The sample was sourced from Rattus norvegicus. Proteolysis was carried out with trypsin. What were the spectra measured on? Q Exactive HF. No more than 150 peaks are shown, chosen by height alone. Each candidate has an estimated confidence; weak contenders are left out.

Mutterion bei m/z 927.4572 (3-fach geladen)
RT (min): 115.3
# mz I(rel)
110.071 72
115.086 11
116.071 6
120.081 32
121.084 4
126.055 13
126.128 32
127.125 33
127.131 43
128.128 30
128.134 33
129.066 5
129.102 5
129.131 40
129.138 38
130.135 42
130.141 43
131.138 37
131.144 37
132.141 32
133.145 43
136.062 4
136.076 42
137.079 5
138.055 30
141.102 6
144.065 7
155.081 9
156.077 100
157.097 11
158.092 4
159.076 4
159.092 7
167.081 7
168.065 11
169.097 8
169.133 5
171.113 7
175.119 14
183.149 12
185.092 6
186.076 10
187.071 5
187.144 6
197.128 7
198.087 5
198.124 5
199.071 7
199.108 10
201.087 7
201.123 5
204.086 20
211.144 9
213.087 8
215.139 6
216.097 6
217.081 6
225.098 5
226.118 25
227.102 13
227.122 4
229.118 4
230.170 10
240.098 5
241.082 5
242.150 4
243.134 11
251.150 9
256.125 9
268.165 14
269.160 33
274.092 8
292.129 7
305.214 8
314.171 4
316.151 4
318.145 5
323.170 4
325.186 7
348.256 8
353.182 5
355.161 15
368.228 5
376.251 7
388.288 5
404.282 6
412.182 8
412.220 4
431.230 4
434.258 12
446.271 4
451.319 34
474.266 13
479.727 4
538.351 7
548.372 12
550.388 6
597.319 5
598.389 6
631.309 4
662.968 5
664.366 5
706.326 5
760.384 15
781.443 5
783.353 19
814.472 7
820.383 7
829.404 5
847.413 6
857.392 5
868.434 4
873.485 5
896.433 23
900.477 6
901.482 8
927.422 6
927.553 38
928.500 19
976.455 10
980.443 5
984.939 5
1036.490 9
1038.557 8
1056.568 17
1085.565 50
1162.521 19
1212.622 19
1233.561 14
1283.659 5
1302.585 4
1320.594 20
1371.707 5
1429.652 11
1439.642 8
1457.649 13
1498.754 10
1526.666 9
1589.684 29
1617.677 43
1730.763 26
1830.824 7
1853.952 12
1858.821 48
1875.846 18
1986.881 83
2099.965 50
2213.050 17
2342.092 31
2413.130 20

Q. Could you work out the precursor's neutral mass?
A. Using (m/z − 1.00728) × 3, the mass is 2779.350 Da.

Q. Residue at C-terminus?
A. Histidine [H].

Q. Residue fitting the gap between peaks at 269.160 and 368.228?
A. A gap of 99.068 fits valine (V), residue mass 99.068.

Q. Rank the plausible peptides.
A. (tmtpro)-EYYSEADASHC(cam)IQQILEAVLH, 99%

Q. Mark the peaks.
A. 110.071 [immonium H] | 126.128 [reporter] | 127.125 [reporter] | 127.131 [reporter] | 128.128 [reporter] | 128.134 [reporter] | 129.131 [reporter] | 129.138 [reporter] | 130.135 [reporter] | 130.141 [reporter] | 131.138 [reporter] | 131.144 [reporter] | 132.141 [reporter] | 133.145 [reporter] | 136.076 [immonium Y] | 137.079 [immonium Y M+1] | 156.077 [y1] | 159.076 [int AS] | 171.113 [int AV] | 187.071 [int AD] | 199.071 [int SE-H2O] | 201.087 [int EA] | 215.139 [int LE-CO] | 217.081 [int SE] | 225.098 [int SH] | 242.150 [int IQ] | 243.134 [int LE] | 251.150 [y2-H2O] | 269.160 [y2] | 305.214 [intact tag] | 314.171 [int LEA] | 368.228 [y3] | 434.258 [b1] | 597.319 [b2] | 760.384 [b3] | 829.404 [b4-H2O] | 847.413 [b4] | 976.455 [b5] | 984.939 [b14-H2O(2+)] | 1162.521 [b7] | 1233.561 [b8] | 1302.585 [b9-H2O] | 1320.594 [b9] | 1429.652 [a10] | 1439.642 [b10-H2O] | 1457.649 [b10] | 1589.684 [a11] | 1617.677 [b11] | 1730.763 [b12] | 1830.824 [a13] | 1858.821 [b13] | 1986.881 [b14] | 2099.965 [b15] | 2213.050 [b16] | 2342.092 [b17] | 2413.130 [b18]